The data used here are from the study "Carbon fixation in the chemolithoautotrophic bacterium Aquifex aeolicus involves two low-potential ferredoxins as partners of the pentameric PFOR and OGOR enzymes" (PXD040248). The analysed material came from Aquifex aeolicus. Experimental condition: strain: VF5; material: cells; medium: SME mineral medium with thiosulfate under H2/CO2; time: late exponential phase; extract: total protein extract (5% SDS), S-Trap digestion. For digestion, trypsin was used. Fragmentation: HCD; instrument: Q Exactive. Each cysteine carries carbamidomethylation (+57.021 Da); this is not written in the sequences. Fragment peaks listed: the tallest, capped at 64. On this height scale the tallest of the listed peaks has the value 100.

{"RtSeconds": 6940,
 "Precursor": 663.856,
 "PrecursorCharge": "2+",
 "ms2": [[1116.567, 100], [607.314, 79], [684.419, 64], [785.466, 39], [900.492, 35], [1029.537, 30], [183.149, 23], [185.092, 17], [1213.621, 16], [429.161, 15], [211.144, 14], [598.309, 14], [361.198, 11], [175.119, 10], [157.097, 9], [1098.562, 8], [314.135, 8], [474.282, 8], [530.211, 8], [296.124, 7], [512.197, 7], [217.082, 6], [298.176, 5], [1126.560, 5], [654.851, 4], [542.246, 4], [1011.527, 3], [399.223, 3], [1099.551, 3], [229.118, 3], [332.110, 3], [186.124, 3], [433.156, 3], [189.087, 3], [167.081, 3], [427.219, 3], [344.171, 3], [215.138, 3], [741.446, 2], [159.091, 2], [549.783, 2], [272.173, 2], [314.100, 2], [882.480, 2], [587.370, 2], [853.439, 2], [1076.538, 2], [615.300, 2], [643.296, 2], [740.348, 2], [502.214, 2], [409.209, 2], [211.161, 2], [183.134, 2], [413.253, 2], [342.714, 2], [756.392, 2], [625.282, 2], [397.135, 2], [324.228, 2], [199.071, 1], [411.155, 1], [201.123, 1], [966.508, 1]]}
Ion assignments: 1116.567: y9+ | 607.314: y10++ | 684.419: y5+ | 785.466: y6+ | 900.492: y7+ | 1029.537: y8+ | 183.149: a2+ | 185.092: int(PS) | 1213.621: y10+ | 429.161: int(PSED) | 211.144: b2+ | 598.309: y10-H2O++ | 361.198: y2+ | 175.119: y1+ | 157.097: int(PS-CO) | 1098.562: y9-H2O+ | 314.135: int(PSE) | 474.282: y3+ | 530.211: int(PSEDT) | 296.124: int(PSE-H2O) | 217.082: int(SE) | 298.176: b3+ | 654.851: prec-H2O++ | 542.246: b5+ | 1011.527: y8-H2O+ | 399.223: a4+ | 1099.551: y9-NH3+ | 332.110: int(SED) | 433.156: int(SEDT) | 189.087: int(SE-CO) | 167.081: int(PS-H2O) | 427.219: b4+ | 344.171: y2-NH3+ | 159.091: immonium W | 549.783: y9-H2O++ | 314.100: int(SED-H2O) | 882.480: y7-H2O+ | 587.370: y4+ | 615.300: a6+ | 643.296: b6+ | 740.348: b7+ | 409.209: b4-H2O+ | 413.253: int(IIW) | 342.714: y5++ | 625.282: b6-H2O+ | 324.228: int(PII) | 199.071: int(SE-H2O) | 966.508: b9+
Possible identities: {"LPSEDTPIIWR": "firm, 99%"}
Formula: C61H95N15O18
Cleavages seen: 10 of 10
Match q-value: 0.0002
Source protein: Iron-sulfur cluster carrier protein (mrp, O66946)
Neutral mass: 1325.697 Da
Order not shown by the fragments: none